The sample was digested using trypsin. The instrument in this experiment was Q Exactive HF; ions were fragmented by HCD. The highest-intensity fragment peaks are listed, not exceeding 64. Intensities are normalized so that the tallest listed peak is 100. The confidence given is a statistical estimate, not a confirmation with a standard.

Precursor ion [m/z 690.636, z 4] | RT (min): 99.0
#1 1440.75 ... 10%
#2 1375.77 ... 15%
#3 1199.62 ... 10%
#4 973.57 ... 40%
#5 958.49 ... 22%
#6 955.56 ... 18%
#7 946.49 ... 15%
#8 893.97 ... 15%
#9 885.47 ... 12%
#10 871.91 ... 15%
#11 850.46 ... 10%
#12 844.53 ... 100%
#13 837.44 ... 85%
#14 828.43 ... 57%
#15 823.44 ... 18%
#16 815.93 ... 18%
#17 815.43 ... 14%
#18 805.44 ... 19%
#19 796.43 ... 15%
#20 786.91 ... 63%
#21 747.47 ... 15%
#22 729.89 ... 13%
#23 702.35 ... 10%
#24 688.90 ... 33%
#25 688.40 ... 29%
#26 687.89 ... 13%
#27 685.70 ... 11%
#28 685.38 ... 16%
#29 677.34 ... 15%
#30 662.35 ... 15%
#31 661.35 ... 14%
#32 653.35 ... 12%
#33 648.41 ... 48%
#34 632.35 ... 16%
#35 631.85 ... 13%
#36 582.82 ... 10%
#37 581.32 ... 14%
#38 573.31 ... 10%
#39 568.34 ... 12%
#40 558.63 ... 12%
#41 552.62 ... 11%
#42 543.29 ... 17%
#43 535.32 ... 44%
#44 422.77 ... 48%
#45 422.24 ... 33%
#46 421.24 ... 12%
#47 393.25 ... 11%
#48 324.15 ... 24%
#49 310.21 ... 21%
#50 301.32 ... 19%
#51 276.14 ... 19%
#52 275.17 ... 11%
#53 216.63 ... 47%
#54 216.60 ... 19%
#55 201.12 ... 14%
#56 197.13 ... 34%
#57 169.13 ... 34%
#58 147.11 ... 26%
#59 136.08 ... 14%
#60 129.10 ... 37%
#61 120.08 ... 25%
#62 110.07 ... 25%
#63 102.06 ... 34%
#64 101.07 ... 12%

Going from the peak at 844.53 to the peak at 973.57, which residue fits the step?
The spacing comes out at 129.04. That corresponds to glutamate (E), residue mass 129.04.

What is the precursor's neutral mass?
With 1.00728 as the proton mass, (m/z − 1.00728) × 4 = 2758.515 Da.

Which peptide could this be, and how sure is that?
LSM(ox)KPEPLFRSVGNTIEPVILFQK - 0.99

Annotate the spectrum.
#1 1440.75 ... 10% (?)
#2 1375.77 ... 15% (?)
#3 1199.62 ... 10% (?)
#4 973.57 ... 40% (y8)
#5 958.49 ... 22% (b17++)
#6 955.56 ... 18% (y8-H2O)
#7 946.49 ... 15% (?)
#8 893.97 ... 15% (b16++)
#9 885.47 ... 12% (b16-NH3++)
#10 871.91 ... 15% (?)
#11 850.46 ... 10% (?)
#12 844.53 ... 100% (y7)
#13 837.44 ... 85% (b15++)
#14 828.43 ... 57% (b15-H2O++)
#15 823.44 ... 18% (?)
#16 815.93 ... 18% (?)
#17 815.43 ... 14% (?)
#18 805.44 ... 19% (?)
#19 796.43 ... 15% (?)
#20 786.91 ... 63% (b14++)
#21 747.47 ... 15% (y6)
#22 729.89 ... 13% (b13++)
#23 702.35 ... 10% (b6)
#24 688.90 ... 33% (?)
#25 688.40 ... 29% (?)
#26 687.89 ... 13% (?)
#27 685.70 ... 11% (?)
#28 685.38 ... 16% (?)
#29 677.34 ... 15% (?)
#30 662.35 ... 15% (?)
#31 661.35 ... 14% (?)
#32 653.35 ... 12% (?)
#33 648.41 ... 48% (y5)
#34 632.35 ... 16% (?)
#35 631.85 ... 13% (?)
#36 582.82 ... 10% (?)
#37 581.32 ... 14% (?)
#38 573.31 ... 10% (b5)
#39 568.34 ... 12% (?)
#40 558.63 ... 12% (b15+++)
#41 552.62 ... 11% (?)
#42 543.29 ... 17% (?)
#43 535.32 ... 44% (y4)
#44 422.77 ... 48% (y7++)
#45 422.24 ... 33% (y3)
#46 421.24 ... 12% (?)
#47 393.25 ... 11% (?)
#48 324.15 ... 24% (internal PEP)
#49 310.21 ... 21% (internal PVI)
#50 301.32 ... 19% (?)
#51 276.14 ... 19% (internal M(ox)K)
#52 275.17 ... 11% (y2)
#53 216.63 ... 47% (?)
#54 216.60 ... 19% (?)
#55 201.12 ... 14% (b2)
#56 197.13 ... 34% (internal PV)
#57 169.13 ... 34% (internal PV-CO)
#58 147.11 ... 26% (y1)
#59 136.08 ... 14% (?)
#60 129.10 ... 37% (y1-H2O)
#61 120.08 ... 25% (immonium F)
#62 110.07 ... 25% (?)
#63 102.06 ... 34% (immonium E)
#64 101.07 ... 12% (immonium Q)

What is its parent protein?
Microtubule-associated protein 1B (Map1b, P14873), residues 391 to 414.

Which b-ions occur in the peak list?
b2, b5, b6, b13, b14, b15, b16 and b17.

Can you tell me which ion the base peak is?
The peak at m/z 844.53 comes from y7, that is, the last 7 residues (PVILFQK), charge 1+.

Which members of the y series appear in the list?
y1, y2, y3, y4, y5, y6, y7 and y8.